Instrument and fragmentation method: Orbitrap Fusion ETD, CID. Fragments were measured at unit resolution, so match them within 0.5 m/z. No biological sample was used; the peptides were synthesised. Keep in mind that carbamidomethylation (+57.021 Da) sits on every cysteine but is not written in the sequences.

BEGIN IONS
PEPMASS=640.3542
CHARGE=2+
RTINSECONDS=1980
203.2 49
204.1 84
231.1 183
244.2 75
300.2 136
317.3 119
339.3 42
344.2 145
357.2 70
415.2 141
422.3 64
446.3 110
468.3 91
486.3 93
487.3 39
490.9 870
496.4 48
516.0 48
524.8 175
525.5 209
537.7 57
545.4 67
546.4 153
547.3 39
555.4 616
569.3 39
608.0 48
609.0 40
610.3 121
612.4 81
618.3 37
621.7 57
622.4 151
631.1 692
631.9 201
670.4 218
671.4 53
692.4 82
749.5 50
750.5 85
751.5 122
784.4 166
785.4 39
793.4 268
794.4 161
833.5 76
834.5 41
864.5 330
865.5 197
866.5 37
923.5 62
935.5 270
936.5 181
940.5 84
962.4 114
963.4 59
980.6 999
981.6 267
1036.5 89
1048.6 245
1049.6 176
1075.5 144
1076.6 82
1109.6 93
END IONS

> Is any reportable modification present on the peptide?
No, none to report.

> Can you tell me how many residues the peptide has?
It contains 12 residues.

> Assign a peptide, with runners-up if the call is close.
AVEPVNPSELPK (firm, 99%)

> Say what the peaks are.
244.2 → y2
300.2 → b3
339.3 → y3-H2O
357.2 → y3
468.3 → a5 or y4-H2O
486.3 → y4
487.3 → y4 isotope
490.9 → y9++
496.4 → b5
555.4 → y10++
610.3 → b6
631.1 → prec-H2O++
670.4 → y6
671.4 → y6 isotope
784.4 → y7
785.4 → y7 isotope
923.5 → b9
980.6 → y9
981.6 → y9 isotope
1036.5 → b10
1109.6 → y10

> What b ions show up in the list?
b3, b5, b6, b9 and b10.

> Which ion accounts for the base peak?
The peak at m/z 980.6 belongs to y9, i.e. the last 9 residues (PVNPSELPK), charge 1+.

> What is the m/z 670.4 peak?
m/z 670.4 corresponds to y6, i.e. the last 6 residues (PSELPK), charge 1+.